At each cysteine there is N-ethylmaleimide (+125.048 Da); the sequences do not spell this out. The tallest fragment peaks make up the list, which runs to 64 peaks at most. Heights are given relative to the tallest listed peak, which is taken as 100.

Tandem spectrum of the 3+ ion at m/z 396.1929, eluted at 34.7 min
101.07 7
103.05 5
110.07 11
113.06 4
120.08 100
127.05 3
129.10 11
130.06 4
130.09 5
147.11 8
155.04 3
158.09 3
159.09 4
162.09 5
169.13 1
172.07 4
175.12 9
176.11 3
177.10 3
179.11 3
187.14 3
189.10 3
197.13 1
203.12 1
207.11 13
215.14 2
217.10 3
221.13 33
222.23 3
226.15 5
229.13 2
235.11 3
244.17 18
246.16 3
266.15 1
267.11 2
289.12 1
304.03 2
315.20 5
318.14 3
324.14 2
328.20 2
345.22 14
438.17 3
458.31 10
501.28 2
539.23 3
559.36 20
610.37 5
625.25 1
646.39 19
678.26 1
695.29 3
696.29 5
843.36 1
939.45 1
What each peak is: {"y1+": 147.11, "y2+": 244.17, "y3+": 315.20, "y4+": 501.28, "y1-H2O+": 129.10, "y1-NH3+": 130.09, "y2-H2O+": 226.15, "a2+": 221.13, "GN internal": 172.07, "EH internal": 267.11, "HW internal": 324.14, "GNEH internal": 438.17, "immonium H": 110.07, "immonium F": 120.08, "immonium W": 159.09}
Peptide: TFGNEHWAPK [0.75]; or other [0.25]
Observed mass: 1185.557 Da

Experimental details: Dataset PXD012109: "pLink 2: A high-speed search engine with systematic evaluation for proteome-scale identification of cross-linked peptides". Sample organism: Escherichia coli. Experimental condition: material: periplasmic proteins; medium: M9 medium; mixed: unlabeled and 15N-labeled cells; fraction: 7. Digested with trypsin. The peptide ions were fragmented by HCD; the mass spectrometer was Q Exactive.